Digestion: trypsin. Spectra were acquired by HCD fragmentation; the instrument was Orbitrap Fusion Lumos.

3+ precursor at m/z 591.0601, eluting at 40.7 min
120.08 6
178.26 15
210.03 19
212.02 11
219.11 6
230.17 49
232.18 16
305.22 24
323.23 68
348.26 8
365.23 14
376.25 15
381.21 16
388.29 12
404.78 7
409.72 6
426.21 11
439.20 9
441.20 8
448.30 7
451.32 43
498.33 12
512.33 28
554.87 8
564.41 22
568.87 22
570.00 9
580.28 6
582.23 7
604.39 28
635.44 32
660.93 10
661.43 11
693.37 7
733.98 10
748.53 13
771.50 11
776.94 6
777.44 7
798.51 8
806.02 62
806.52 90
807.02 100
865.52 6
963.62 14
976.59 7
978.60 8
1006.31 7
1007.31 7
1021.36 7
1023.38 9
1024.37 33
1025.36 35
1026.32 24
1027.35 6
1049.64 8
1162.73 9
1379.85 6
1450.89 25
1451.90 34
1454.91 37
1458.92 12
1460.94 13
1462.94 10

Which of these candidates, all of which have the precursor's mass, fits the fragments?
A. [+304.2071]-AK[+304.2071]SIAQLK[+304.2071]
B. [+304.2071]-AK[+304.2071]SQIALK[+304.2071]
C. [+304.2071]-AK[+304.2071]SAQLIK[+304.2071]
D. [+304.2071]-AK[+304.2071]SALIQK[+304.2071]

Candidate B.

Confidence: 0.99
Peak assignments:
m/z 305.22: intact tag
m/z 348.26: a1
m/z 376.25: b1
m/z 404.78: b2 2+
m/z 448.30: b3 2+
m/z 451.32: y1
m/z 512.33: b4 2+
m/z 564.41: y2
m/z 568.87: b5 2+
m/z 604.39: b6 2+
m/z 635.44: y3
m/z 660.93: b7 2+
m/z 661.43: b7 2+ 13C
m/z 748.53: y4
m/z 963.62: y6